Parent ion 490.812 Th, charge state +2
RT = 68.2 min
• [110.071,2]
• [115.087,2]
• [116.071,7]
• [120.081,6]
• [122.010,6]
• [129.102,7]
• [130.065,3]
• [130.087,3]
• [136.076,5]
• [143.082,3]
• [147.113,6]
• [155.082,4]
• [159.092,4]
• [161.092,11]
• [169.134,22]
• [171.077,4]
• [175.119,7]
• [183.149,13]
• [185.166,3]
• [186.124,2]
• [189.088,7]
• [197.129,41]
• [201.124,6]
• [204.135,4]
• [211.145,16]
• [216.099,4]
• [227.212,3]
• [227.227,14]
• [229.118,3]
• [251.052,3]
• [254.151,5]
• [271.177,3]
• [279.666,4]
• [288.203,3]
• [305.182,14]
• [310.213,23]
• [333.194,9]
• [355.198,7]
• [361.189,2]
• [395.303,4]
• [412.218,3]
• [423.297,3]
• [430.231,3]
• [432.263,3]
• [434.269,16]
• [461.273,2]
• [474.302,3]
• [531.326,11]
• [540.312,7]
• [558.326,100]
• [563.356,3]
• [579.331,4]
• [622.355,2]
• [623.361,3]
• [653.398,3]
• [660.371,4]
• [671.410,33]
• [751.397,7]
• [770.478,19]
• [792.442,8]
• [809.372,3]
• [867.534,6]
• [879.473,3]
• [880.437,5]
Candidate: LPVIPGVTGK, probability 99%
Share of listed intensity explained: 69%
Peptide ends: one end was not made by the enzyme
Residues the ladder does not order: G6-V7
Peak labels: 129.102 = y(1)-H2O, 130.087 = y(1)-NH3, 147.113 = y(1), 155.082 = internal PG, 169.134 = internal PV-CO, 183.149 = a(2), 186.124 = y(2)-H2O, 197.129 = internal PV, 201.124 = internal VT, 204.135 = y(2), 211.145 = b(2), 254.151 = internal PGV, 279.666 = y(6)^2, 305.182 = y(3), 310.213 = b(3), 355.198 = internal PGVT, 395.303 = a(4), 412.218 = internal PGVTG, 423.297 = b(4), 434.269 = y(9)^2, 461.273 = y(5), 540.312 = y(6)-H2O, 558.326 = y(6), 563.356 = internal PVIPGV, 653.398 = y(7)-H2O, 671.410 = y(7), 770.478 = y(8), 867.534 = y(9)

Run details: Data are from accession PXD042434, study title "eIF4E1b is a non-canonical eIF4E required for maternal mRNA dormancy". The specimen is from Danio rerio. The protease used was trypsin. Acquired with HCD fragmentation.